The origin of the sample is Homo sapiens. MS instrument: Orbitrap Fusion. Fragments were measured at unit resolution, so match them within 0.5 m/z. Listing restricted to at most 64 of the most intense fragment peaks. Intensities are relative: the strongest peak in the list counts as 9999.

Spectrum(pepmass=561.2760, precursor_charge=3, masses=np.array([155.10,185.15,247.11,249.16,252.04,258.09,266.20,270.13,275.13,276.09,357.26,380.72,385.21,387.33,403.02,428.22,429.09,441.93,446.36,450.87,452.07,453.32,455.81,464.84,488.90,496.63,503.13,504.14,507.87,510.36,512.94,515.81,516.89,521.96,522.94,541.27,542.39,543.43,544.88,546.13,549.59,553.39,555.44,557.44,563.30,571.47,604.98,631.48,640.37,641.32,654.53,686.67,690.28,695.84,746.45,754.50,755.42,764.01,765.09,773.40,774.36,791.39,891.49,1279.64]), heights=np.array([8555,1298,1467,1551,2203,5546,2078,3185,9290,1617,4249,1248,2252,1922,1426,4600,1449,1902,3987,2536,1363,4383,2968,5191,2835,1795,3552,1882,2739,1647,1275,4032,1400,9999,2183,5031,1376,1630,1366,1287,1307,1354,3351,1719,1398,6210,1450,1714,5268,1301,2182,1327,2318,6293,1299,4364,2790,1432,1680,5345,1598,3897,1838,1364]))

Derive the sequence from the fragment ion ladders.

The uncharged mass of the precursor at m/z 561.2760 (3+) is 1680.806 Da.

y series, C-terminal end first, starting from the mass of water plus a proton (19.018):
y? 155.10: +136.08 = a gap, left open
y? 270.13: +115.03 = D
y? 357.26: +87.13 = S
y? 428.22: +70.96 = A
y? 541.27: +113.05 = L/I
y? 640.37: +99.10 = V
y? 754.50: +114.13 = N
y? 891.49: +136.99 = H
y? 1279.64: +388.15 = a gap, left open
Taking the last y ion from MH+ leaves 402.17 = a gap, left open

Reading from the N-terminal end, the b series starts at a proton (1.007):
b2 275.13: +274.12 = a gap consistent with C(+57.02) + N, or H + H
b? 690.28: +415.15 = a gap, left open
b? 791.39: +101.11 = T

From b 275.13, y 1279.64 and the neutral mass: 128.05 = K/Q
From b 690.28, y 1279.64 and the neutral mass: 287.10 = a gap consistent with M + R, or T + W

Combined: <gap 274.12>(K/Q)<gap 287.10>THNVLASD<gap 136.08>. These steps give only the mass of each gap. L is written for L/I.

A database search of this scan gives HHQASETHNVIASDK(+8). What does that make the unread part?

HH accounts for the 274.12 gap (calc. 274.118).
ASE accounts for the 287.10 gap (calc. 287.112).
K(+8) accounts for the 136.08 gap (calc. 136.109).
The whole peptide comes to 1680.806 Da, against 1680.806 measured.

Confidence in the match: secure, 99%
Matched peaks: 155.10 = y1 | 247.11 = a2 | 270.13 = y2 | 275.13 = b2 | 357.26 = y3 | 385.21 = b3-H2O | 387.33 = b7-H2O++ | 428.22 = y4 | 429.09 = y4 isotope | 446.36 = y8++ | 455.81 = b8-H2O++ | 464.84 = b8++ | 496.63 = y9++ | 512.94 = b9-H2O++ | 515.81 = y14+++ | 521.96 = b9++ | 541.27 = y5 | 542.39 = y5 isotope | 555.44 = prec-H2O+++ | 571.47 = b10++ | 604.98 = y11++ | 631.48 = y12-H2O++ | 640.37 = y6 | 641.32 = y6 isotope | 654.53 = b12-H2O++ | 690.28 = b6 | 754.50 = y7 | 755.42 = y7 isotope | 791.39 = b7 | 891.49 = y8 | 1279.64 = y12